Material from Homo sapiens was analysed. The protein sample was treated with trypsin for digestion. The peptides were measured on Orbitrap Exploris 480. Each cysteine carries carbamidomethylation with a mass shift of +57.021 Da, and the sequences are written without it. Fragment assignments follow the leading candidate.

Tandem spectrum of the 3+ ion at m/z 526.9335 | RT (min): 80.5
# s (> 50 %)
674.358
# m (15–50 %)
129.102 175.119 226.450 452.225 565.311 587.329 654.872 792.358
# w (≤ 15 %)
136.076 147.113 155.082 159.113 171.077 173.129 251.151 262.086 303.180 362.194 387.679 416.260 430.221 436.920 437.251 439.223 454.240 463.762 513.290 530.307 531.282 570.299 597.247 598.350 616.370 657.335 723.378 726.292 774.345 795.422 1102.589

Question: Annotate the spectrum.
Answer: 175.119: y1 +R, 303.180: y2 +Q, 416.260: y3 +L, 530.307: y4 +N, 587.329: y5 +G, 674.358: y6 +S, 1102.589: y10, 262.086: b2 +TC, 792.358: b7, 570.299: y5-NH3, 657.335: y6-NH3, 774.345: b7-H2O, 387.679: b7-H2O++

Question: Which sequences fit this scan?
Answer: TCSKLDSISGNLQR (high, 99%)

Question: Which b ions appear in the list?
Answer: b2 and b7.

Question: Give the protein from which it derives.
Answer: EMILIN-2 (EMILIN2, Q9BXX0), residues 712 to 725.